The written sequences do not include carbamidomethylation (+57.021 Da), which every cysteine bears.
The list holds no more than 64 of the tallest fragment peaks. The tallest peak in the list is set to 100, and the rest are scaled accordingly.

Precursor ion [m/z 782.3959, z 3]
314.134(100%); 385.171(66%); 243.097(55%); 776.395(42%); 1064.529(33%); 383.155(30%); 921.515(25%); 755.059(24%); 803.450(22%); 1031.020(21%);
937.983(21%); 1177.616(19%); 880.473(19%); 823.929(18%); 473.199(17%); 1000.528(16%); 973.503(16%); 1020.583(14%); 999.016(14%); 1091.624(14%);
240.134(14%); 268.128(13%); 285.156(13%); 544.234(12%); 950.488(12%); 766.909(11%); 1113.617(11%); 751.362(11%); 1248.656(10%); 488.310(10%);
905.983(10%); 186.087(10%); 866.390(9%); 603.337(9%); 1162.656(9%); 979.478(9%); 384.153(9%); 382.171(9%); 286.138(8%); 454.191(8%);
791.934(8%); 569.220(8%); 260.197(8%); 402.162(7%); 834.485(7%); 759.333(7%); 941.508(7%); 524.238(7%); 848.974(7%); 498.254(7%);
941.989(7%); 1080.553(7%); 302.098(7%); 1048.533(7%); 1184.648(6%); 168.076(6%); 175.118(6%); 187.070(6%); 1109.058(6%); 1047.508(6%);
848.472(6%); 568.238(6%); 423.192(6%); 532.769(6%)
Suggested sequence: QGVDADINGLRQVLDNLTM[+15.9949]EK (99%)
Modifications: oxidation on M19
Monoisotopic mass: 2344.1693 Da
Precursor mass error: -1.5 ppm
Intensity explained: 39%
Backbone bonds with an ion: 13 of 20
Source protein: Keratin, type I cytoskeletal 9 (KRT9, P35527)
Protein positions: 251-271
Neutral mass: 2344.166 Da
Stretches of unproven order: G9-V13, N16-L17, M19-K21
Peak identities:
776.395 parent-H2O^3
383.155 b4-NH3
1031.020 y18^2
937.983 y16^2
880.473 y15^2
823.929 y14^2
973.503 y17^2
999.016 y18-CH4SO^2
268.128 b3-NH3
285.156 b3
766.909 y13^2
751.362 y6
905.983 y16-CH4SO^2
186.087 b2
866.390 y7
979.478 y8
382.171 b4-H2O
286.138 int(VDA)
454.191 b5-NH3
791.934 y14-CH4SO^2
569.220 b6-NH3
941.508 y17-CH4SO^2
524.238 y4
848.974 y15-CH4SO^2+i
1080.553 y19^2
302.098 int(DAD)
168.076 b2-H2O
1109.058 y20^2
848.472 y15-CH4SO^2
568.238 b6-H2O
423.192 y3

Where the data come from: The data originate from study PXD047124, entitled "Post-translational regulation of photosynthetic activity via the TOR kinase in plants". Species sampled: Nicotiana benthamiana. Conditions of this sample: material: leaf. Digested with trypsin. Tandem mass spectra were obtained on Q Exactive by means of HCD fragmentation.